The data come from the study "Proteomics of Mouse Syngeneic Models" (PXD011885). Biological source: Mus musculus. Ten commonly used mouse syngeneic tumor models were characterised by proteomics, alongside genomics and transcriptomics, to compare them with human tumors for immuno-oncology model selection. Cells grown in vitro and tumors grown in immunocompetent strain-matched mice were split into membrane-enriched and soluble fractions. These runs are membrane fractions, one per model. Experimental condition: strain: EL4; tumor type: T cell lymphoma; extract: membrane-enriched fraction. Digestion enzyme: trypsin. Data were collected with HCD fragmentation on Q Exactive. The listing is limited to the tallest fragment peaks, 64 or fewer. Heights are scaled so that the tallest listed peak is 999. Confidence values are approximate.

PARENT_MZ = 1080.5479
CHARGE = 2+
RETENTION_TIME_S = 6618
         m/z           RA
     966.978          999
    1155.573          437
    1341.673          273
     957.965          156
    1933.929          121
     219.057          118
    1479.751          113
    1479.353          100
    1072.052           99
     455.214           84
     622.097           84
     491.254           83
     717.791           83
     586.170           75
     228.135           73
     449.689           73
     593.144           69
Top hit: VQPLEDHSVFQELFQTSR
ID confidence: uncertain, 60%
Alternative assignments: none of these (uncertain, 40%)
Observed mass: 2159.081 Da
Explained peaks:
| m/z | ion |
|---|---|
| 491.254 | y4 |
| 1155.573 | y9 |
| 1341.673 | y11 +SV |
| 966.978 | y16++ |
| 228.135 | b2 +VQ |
| 957.965 | y16-H2O++ |
| 455.214 | int(PLED) |